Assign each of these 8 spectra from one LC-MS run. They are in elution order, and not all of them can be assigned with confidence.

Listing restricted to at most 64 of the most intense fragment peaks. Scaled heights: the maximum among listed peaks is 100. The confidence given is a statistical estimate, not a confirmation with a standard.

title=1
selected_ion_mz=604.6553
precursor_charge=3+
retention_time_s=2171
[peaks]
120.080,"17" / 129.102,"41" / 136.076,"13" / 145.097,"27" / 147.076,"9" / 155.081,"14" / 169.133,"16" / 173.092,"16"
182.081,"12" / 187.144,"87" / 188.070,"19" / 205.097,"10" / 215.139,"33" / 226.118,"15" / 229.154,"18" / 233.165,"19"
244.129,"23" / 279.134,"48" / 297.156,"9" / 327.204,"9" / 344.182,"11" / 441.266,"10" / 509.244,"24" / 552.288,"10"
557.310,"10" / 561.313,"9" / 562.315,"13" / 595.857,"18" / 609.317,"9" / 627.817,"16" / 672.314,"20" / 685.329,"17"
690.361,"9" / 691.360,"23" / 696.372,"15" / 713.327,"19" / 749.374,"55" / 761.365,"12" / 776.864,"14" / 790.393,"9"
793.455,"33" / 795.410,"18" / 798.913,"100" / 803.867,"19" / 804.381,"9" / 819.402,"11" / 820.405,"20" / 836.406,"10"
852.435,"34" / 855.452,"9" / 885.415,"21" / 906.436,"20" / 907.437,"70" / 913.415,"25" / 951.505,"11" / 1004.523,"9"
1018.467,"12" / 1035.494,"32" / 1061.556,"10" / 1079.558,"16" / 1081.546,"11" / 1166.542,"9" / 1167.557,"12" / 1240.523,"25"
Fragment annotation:
182.081: y1 +Y
713.327: y5
885.415: y7 +AT
627.817: y10++ +RNV
685.329: y11++ +D
749.374: y12++ +K
798.913: y13++ +V
855.452: y14++ +L
215.139: b2 +TL
790.393: y13-NH3++
187.144: a2
136.076: imm. Y
Suggested sequence: TLVKDRNVATPRDYY via the M+1 peak
How sure: 99%
Mods: none; Stretches of unproven order: R6-V8, A9-T10, P11-Y14

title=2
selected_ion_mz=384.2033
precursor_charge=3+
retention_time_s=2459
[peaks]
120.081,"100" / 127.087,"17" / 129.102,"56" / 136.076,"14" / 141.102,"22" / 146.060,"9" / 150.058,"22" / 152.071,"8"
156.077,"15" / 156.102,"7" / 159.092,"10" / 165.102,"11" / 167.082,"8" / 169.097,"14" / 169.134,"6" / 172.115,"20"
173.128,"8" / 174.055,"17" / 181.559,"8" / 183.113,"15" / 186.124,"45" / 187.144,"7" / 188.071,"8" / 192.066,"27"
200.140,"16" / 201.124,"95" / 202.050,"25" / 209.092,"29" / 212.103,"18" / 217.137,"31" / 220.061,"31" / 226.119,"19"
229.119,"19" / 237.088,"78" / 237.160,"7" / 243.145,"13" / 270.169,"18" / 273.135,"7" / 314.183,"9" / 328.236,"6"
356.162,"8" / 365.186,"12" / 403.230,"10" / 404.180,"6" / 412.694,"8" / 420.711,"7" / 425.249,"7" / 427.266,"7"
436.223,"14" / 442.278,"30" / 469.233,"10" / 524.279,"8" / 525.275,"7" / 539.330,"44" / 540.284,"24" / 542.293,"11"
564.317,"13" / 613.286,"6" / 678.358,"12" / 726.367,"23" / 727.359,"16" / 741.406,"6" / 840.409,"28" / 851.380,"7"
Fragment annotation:
150.058: y1 +M
237.088: y2 +S
365.186: y3 +K
436.223: y4 +A
564.317: y5 +K
678.358: y6 +N
217.137: a2
Suggested sequence: MLDLNKAKSM
How sure: 90%
Mods: none; Protein match: Trifunctional enzyme subunit beta, mitochondrial (HADHB, P55084); Stretches of unproven order: M1-L4

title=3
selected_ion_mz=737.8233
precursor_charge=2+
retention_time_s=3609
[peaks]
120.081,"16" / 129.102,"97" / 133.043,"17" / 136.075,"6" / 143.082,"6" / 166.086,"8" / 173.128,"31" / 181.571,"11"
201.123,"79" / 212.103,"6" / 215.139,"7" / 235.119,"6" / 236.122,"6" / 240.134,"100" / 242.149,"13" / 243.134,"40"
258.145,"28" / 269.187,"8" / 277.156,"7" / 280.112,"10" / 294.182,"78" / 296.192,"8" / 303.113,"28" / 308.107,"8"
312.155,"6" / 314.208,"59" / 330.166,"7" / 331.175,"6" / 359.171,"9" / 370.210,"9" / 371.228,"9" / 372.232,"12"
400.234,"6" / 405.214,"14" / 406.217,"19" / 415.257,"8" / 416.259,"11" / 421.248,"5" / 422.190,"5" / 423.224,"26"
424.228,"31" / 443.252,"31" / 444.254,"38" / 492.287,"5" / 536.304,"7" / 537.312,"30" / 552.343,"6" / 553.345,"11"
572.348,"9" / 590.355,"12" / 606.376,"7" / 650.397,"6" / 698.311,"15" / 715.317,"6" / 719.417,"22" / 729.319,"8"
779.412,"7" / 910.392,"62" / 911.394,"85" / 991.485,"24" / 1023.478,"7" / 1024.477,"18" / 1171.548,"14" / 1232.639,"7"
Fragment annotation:
698.311: y6
910.392: y8 +PD
1023.478: y9 +L
143.082: b2 +AA
303.113: b3 +C(+57.02)
120.081: imm. F
133.043: imm. C(cam)
136.075: imm. Y
911.394: y8 iso1
1024.477: y9 iso1
Suggested sequence: AAC(+57.02)FLPDSSRADY via the M+2 peak
How sure: 55%

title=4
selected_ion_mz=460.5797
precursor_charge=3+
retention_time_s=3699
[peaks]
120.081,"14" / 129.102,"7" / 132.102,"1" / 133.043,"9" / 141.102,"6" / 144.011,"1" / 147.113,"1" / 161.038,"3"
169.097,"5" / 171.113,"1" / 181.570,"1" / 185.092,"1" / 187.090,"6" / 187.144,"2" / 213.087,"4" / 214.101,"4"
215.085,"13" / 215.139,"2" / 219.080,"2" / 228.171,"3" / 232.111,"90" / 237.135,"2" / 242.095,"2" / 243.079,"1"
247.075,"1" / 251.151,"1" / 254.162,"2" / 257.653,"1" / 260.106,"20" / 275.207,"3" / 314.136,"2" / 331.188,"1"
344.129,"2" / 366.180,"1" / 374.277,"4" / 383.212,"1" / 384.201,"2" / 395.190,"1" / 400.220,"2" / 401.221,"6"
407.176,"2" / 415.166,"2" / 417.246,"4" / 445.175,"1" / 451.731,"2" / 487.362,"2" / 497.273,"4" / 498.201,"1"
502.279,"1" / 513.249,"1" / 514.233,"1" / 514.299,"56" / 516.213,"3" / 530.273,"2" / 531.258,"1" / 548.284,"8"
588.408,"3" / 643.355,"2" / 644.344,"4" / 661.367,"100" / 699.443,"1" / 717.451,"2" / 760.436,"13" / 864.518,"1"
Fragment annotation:
147.113: y1 +K
275.207: y2 +K
374.277: y3 +V
487.362: y4 +I
588.408: y5 +T
717.451: y6 +E
864.518: y7 +F
314.136: b3 +TPD
445.175: b4 +M
516.213: b5 +A
129.102: y1-H2O
699.443: y6-H2O
498.201: b5-H2O
171.113: a2
120.081: imm. F
Suggested sequence: TPDMAFETIVKK
How sure: 90%
Mods: none; Protein match: Dynamin-1 (DNM1, Q05193); Stretches of unproven order: T1-D3

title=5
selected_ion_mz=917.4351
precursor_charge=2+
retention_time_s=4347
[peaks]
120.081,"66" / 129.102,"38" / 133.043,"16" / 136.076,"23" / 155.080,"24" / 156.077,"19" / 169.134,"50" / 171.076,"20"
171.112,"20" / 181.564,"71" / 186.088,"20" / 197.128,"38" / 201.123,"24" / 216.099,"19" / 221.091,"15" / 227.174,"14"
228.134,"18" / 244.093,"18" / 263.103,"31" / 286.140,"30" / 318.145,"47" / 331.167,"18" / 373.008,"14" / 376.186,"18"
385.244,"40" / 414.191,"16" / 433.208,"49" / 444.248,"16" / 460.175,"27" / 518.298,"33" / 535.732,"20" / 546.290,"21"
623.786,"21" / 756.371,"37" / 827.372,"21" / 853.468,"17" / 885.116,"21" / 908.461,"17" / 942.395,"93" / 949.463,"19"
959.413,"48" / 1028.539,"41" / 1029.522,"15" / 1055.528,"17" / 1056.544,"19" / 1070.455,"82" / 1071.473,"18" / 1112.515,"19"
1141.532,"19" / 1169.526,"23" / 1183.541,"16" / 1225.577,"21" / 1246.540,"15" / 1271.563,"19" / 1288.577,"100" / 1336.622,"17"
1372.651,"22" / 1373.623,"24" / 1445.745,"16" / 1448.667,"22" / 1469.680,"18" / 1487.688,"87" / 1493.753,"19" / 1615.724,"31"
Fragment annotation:
1288.577: y11
263.103: b2 +FD
376.186: b3 +L
433.208: b4 +G
546.290: b5 +L
1372.651: b12
1487.688: b13 +D
1615.724: b14 +Q
201.123: y2-H2O
518.298: a5
286.140: internal DLG
120.081: imm. F
Suggested sequence: FDLGLPNRDQTDDQVT
How sure: 90%
Mods: none; Protein match: Isocitrate dehydrogenase [NADP], mitochondrial (IDH2, P48735); Stretches of unproven order: F1-D2, P6-D12, V15-T16

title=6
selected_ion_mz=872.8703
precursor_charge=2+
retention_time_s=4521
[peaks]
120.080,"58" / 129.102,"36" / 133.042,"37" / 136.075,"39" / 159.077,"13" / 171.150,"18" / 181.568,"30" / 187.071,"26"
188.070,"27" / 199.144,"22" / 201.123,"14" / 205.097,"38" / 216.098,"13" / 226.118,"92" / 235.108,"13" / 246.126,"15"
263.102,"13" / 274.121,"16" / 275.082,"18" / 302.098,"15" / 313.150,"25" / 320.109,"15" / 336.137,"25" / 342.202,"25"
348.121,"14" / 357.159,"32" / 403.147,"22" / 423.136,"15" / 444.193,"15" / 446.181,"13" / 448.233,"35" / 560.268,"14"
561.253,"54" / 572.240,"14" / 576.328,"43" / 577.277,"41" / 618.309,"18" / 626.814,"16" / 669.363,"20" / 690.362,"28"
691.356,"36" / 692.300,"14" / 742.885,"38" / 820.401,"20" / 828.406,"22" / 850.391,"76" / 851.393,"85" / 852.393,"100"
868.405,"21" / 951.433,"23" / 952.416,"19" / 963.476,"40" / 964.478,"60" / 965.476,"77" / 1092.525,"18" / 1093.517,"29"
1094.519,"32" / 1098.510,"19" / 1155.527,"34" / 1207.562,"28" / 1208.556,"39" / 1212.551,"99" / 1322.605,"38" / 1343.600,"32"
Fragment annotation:
448.233: y3 +RC(+57.02)L
577.277: y4 +E
690.362: y5 +I
850.391: y6 +C(+57.02)
963.476: y7 +I
1092.525: y8 +E
263.102: b2 +FD
423.136: b3 +C(+57.02)
274.121: y2-H2O
235.108: a2
120.080: imm. F
133.042: imm. C(cam)
851.393: y6 iso1
852.393: y6 iso2
964.478: y7 iso1
965.476: y7 iso2
Suggested sequence: FDC(+57.02)NNEIC(+57.02)IERC(+57.02)L via the M+2 peak
How sure: 98%
Mods: carbamidomethylation on C3, carbamidomethylation on C8 and carbamidomethylation on C12; Protein match: UMP-CMP kinase (CMPK1, P30085); Stretches of unproven order: F1-D2, R11-L13

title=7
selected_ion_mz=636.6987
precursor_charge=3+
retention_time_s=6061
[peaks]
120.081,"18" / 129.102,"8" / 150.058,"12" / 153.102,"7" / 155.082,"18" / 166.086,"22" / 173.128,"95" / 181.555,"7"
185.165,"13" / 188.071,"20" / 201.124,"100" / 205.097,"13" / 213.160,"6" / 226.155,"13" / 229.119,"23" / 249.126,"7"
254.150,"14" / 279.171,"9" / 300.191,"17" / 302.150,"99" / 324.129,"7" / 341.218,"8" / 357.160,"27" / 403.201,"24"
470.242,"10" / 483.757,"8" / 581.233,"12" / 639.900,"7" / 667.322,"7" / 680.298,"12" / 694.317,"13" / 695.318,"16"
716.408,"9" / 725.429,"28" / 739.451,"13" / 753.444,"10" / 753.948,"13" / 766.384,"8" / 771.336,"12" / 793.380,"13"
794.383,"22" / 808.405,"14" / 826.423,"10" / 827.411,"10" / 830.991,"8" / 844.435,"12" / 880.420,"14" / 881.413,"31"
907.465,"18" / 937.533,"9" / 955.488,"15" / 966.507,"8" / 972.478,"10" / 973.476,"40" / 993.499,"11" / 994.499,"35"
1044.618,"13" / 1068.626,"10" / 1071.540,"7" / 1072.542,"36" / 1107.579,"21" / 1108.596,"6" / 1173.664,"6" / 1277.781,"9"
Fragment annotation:
150.058: y1 +M
249.126: y2 +V
403.201: y4 +PG
213.160: b2 +IV
341.218: b3 +Q
725.429: b6 +IRD
1277.781: b11
753.444: b13++ +PM
185.165: a2
753.948: b13++ iso1
Suggested sequence: IVQIRDPKTLLPMPGVM
How sure: 90%
Mods: none; Protein match: Peroxisomal acyl-coenzyme A oxidase 3 (ACOX3, O15254); Stretches of unproven order: I1-V2, I4-D6, P7-L11, P12-M13, P14-G15

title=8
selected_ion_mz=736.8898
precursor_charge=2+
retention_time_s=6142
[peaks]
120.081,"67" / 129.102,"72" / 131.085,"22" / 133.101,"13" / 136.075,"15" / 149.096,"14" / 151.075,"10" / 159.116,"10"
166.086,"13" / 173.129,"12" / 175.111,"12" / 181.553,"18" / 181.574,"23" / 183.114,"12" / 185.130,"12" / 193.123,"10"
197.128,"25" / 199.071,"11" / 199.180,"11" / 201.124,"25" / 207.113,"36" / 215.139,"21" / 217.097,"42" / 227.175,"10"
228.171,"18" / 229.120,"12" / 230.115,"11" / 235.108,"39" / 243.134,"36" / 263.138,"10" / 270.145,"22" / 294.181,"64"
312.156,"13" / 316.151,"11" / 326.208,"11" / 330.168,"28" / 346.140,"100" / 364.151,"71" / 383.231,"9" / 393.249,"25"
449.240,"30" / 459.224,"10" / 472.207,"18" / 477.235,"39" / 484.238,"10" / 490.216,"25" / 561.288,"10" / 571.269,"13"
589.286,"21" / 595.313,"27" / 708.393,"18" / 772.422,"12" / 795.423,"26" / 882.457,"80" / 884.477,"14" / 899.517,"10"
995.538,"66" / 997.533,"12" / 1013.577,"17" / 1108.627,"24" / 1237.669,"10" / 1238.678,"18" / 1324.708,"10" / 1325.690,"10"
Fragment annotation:
166.086: y1 +F
294.181: y2 +K
393.249: y3 +V
595.313: y5 +SD
708.393: y6 +I
795.423: y7 +S
882.457: y8 +S
995.538: y9 +I
1108.627: y10 +I
1237.669: y11 +E
1324.708: y12 +S
235.108: b2 +FS
364.151: b3 +E
477.235: b4 +I
217.097: b2-H2O
346.140: b3-H2O
459.224: b4-H2O
207.113: a2
449.240: a4
173.129: internal IS-CO
183.114: internal IS-H2O
199.180: internal II-CO
201.124: internal IS
215.139: internal EI-CO
227.175: internal II
228.171: internal VK
243.134: internal EI
312.156: internal SEI-H2O
316.151: internal ISD
330.168: internal SEI
120.081: imm. F
1238.678: y11 iso1
Suggested sequence: FSEIISSISDVKF via the M+1 peak
How sure: 99%
Mods: none; Stretches of unproven order: S9-D10

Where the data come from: In terms of species, the sample is from Homo sapiens. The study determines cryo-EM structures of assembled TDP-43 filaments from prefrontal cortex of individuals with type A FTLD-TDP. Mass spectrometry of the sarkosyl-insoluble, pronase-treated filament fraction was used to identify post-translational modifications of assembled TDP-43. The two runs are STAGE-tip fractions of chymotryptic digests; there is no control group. The proteins had been digested by chymotrypsin. Spectra were recorded on Orbitrap Eclipse using HCD fragmentation.